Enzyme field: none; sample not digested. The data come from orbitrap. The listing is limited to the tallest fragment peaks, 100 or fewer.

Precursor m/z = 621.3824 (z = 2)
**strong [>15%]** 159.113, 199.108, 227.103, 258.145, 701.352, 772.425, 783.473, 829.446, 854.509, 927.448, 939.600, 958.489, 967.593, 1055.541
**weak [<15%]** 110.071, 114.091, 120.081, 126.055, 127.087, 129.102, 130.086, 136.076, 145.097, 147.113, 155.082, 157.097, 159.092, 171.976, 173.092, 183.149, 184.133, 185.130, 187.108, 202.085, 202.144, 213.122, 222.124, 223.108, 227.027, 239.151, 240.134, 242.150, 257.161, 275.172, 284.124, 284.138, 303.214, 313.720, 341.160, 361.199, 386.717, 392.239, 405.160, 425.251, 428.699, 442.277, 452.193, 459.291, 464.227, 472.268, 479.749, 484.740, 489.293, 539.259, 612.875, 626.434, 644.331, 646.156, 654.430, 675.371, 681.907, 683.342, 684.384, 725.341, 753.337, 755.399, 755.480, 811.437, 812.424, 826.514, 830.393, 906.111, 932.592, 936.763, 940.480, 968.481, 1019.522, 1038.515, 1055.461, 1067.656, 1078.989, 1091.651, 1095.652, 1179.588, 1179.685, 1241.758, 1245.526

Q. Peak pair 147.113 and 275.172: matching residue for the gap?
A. With a residue mass of 128.059, glutamine (Q) matches the gap of 128.059.

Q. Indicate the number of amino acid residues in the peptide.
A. The peptide has 11 residues.

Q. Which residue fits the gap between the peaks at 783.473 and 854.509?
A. The separation is 71.036, consistent with alanine (A) at residue mass 71.037.

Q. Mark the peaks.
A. y1-H2O 129.102; y1-NH3 130.086; a2 145.097; y1 147.113; b2-H2O 155.082; b2 173.092; y2-H2O 257.161; y2-NH3 258.145; y2 275.172; b7++ 392.239; b4-NH3 425.251; b4 442.277; y4 459.291; p-NH3++ 612.875; a6 626.434; b6 654.430; a7 755.480; b7 783.473; a8 826.514; b8 854.509; a9 939.600; b9 967.593; a10 1067.656; b10 1095.652; p 1241.758

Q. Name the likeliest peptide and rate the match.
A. ATIRVLEAIQK (near certain, 99%)

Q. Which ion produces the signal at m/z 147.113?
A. At m/z 147.113: y1, corresponding to the last residue (K), charge 1+.

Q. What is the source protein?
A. Paired amphipathic helix protein Sin3a (SIN3A, Q96ST3), residues 628 to 638.